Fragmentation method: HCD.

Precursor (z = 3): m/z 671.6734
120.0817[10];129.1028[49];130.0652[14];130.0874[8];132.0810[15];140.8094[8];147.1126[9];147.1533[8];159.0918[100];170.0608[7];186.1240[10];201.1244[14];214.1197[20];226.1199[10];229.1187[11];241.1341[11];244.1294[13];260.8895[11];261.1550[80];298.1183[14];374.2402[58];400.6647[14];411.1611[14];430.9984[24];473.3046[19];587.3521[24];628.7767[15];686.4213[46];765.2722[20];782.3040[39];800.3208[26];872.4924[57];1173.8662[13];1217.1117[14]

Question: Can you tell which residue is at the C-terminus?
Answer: Lysine, symbol K.

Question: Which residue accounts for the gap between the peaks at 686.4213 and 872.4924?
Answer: The distance between the peaks is 186.0711, which fits the residue mass of tryptophan (W), 186.0793.

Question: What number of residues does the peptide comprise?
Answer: Number of residues: 17.

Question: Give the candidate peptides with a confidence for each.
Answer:
1. QANDQQDLVEWVNVLNK, confident, 99%

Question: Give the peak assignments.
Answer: y1 (147.11) | y2 (261.16) | y3 (374.24) | y4 (473.30) | y5 (587.35) | y6 (686.42) | y7 (872.49) | b7 (800.32) | y1-H2O (129.10) | y1-NH3 (130.09) | y2-NH3 (244.13) | b4-H2O (411.16) | b7-H2O (782.30) | int VN-CO (186.12) | int DL-CO (201.12) | int VN (214.12) | int DL (229.12) | imm W (159.09)

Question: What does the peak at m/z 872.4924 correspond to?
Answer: The annotation at m/z 872.4924 is y7, which stands for the last 7 residues (WVNVLNK), charge 1+.

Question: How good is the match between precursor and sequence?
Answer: Using the theoretical m/z of 671.6727, one obtains an error of +1.0 ppm.

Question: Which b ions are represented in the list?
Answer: b7.

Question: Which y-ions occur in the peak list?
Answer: y1, y2, y3, y4, y5, y6 and y7.